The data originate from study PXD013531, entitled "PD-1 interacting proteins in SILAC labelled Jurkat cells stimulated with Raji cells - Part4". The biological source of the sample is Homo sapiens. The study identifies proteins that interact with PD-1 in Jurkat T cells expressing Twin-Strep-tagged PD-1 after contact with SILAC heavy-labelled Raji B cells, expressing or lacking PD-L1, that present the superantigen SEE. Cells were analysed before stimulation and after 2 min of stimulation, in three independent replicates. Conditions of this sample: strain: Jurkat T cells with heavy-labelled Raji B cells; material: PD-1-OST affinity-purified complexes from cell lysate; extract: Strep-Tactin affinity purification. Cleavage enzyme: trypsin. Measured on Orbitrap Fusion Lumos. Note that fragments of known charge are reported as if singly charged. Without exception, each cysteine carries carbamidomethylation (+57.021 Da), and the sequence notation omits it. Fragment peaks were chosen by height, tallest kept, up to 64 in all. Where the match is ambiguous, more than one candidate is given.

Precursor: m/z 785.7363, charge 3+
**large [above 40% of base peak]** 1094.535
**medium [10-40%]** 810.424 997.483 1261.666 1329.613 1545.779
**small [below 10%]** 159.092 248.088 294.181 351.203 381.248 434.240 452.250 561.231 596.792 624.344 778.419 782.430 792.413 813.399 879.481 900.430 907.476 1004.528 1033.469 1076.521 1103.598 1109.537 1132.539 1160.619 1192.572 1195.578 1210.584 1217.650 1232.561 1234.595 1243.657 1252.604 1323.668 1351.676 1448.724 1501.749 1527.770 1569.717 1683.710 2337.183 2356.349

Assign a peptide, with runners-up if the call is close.
K[+8.0142]ISSEAWPPVGTPPSSESEPVR[+10.0083]
ID confidence: 0.99

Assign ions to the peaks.
y3 = 381.248, y7 = 813.399, y8 = 900.430, y9 = 997.483, y10 = 1094.535, y11 = 1195.578, y12 = 1252.604, y13 = 1351.676, y14 = 1448.724, y15 = 1545.779, b6 = 624.344, b7 = 810.424, b8 = 907.476, b9 = 1004.528, b10 = 1103.598, b11 = 1160.619, b12 = 1261.666, y10-H2O = 1076.521, y12-H2O = 1234.595, y15-H2O = 1527.770, b7-H2O = 792.413, b12-H2O = 1243.657, a7 = 782.430, a8 = 879.481, internal PPV = 294.181, internal PPVG = 351.203, internal PPVGT = 452.250, imm. W = 159.092

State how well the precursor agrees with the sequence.
That is an error of -0.1 ppm, since the calculated m/z is 785.7364.